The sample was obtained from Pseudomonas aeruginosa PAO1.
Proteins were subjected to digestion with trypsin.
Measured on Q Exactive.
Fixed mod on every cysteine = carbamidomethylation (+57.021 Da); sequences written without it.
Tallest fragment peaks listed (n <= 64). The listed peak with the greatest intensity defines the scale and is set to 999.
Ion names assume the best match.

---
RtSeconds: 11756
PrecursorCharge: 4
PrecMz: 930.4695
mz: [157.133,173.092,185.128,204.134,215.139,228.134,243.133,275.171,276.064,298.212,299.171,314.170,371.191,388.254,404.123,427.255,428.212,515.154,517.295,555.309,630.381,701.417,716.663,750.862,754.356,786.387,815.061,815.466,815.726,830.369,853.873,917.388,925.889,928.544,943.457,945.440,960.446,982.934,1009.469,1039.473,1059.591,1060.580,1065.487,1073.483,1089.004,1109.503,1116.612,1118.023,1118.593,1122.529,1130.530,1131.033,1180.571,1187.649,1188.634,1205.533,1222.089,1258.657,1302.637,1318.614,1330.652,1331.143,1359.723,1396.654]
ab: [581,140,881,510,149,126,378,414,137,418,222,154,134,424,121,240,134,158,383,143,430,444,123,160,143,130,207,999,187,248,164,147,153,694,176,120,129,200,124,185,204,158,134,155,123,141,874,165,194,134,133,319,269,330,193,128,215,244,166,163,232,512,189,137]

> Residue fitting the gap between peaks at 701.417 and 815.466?
Here the gap is 114.049, a match for asparagine (N) with its residue mass of 114.043.

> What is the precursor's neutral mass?
In daltons, 3717.849, from (m/z − 1.00728) × 4.

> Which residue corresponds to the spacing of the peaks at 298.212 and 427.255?
The observed gap, 129.043, agrees with the residue mass of glutamate (E), 129.043.

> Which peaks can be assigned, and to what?
204.134 y2+ +GK
275.171 y3+ +A
388.254 y4+ +L
517.295 y5+ +E
630.381 y6+ +L
701.417 y7+ +A
815.466 y8+ +N
928.544 y9+ +L
1059.591 y10+ +M
1116.612 y11+ +G
1187.649 y12+ +A
1359.723 y14+ +TA
185.128 b2+ +AL
298.212 b3+ +I
427.255 b4+ +E
555.309 b5+ +Q
830.369 b7+ +CD
943.457 b8+ +I
716.663 b19+++
1131.033 b20++ +I
754.356 b20+++
1180.571 b21++ +V
1330.652 b25++
1065.487 b19-H2O++
1222.089 b22-H2O++
157.133 a2+
173.092 internal-TA
215.139 internal-IE-CO
228.134 internal-LN
243.133 internal-IE
276.064 internal-CD
299.171 internal-LNA
314.170 internal-ALE
371.191 internal-IEQ
404.123 internal-QCD
428.212 internal-NALE
1331.143 b25++ 13C

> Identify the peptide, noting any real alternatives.
ALIEQCDIPVFHDDQHGTAIVTAAGMLNALELAGK (very high, 99%)

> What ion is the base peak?
m/z 815.466 corresponds to y8+, i.e. the last 8 residues (NALELAGK), charge 1+.